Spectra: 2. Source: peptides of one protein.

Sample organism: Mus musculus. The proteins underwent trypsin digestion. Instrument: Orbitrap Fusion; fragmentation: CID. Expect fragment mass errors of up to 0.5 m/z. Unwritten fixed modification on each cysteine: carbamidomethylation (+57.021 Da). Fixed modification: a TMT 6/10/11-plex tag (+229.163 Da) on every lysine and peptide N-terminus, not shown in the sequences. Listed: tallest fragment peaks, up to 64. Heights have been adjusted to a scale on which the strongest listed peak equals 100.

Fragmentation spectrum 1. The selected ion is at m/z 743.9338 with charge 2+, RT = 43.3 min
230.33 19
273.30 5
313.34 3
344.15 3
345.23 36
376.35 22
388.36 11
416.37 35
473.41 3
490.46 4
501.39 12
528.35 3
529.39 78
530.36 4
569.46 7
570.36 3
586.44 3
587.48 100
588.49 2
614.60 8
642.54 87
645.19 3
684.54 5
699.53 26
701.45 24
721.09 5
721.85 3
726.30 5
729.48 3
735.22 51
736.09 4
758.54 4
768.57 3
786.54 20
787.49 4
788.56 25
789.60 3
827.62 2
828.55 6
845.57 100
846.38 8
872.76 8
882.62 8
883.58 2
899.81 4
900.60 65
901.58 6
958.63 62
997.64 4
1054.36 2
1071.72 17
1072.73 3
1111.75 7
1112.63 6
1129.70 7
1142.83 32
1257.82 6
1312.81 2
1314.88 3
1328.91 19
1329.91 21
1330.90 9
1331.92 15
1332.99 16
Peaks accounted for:
376.35	y1 +K
490.46	y2 +N
587.48	y3 +P
701.45	y4 +N
788.56	y5 +S
845.57	y6 +G
958.63	y7 +L
1071.72	y8 +L
1142.83	y9 +A
345.23	b1 +D
416.37	b2 +A
529.39	b3 +L
642.54	b4 +L
699.53	b5 +G
786.54	b6 +S
900.60	b7 +N
997.64	b8 +P
1111.75	b9 +N
473.41	y2-NH3
569.46	y3-H2O
684.54	y4-NH3
827.62	y6-H2O
828.55	y6-NH3
768.57	b6-H2O
882.62	b7-H2O
388.36	a2
501.39	a3
614.60	a4
758.54	a6
735.22	precursor-H2O++
530.36	b3 iso1
588.49	y3 iso1
787.49	b6 iso1
789.60	y5 iso1
846.38	y6 iso1
901.58	b7 iso1
1072.73	y8 iso1
Ranked matches:
  DALLGSNPNK [secure, 99%]

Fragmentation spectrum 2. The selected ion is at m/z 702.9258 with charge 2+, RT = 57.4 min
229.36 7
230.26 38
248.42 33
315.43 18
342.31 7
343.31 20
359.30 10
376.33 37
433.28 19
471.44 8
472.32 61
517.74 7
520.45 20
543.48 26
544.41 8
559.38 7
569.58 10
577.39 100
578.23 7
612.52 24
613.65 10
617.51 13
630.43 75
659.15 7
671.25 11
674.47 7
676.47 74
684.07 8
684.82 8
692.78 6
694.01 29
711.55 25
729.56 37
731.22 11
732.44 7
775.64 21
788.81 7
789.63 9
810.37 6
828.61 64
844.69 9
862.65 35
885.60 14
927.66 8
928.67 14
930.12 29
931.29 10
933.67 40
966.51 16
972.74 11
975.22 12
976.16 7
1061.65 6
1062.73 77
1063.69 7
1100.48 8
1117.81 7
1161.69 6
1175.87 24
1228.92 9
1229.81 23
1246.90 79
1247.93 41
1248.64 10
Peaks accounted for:
376.33	y1 +K
433.28	y2 +G
520.45	y3 +S
577.39	y4 +G
676.47	y5 +V
775.64	y6 +V
862.65	y7 +S
933.67	y8 +A
1062.73	y9 +E
343.31	b1 +I
472.32	b2 +E
543.48	b3 +A
630.43	b4 +S
729.56	b5 +V
828.61	b6 +V
885.60	b7 +G
972.74	b8 +S
359.30	y1-NH3
559.38	y4-H2O
844.69	y7-H2O
612.52	b4-H2O
711.55	b5-H2O
315.43	a1
694.01	precursor-H2O++
544.41	b3 iso1
578.23	y4 iso1
613.65	b4-H2O iso1
1063.69	y9 iso1
Ranked matches:
  IEASVVGSGK [secure, 99%]

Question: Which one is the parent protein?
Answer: Myomesin-1 (Myom1, Q62234).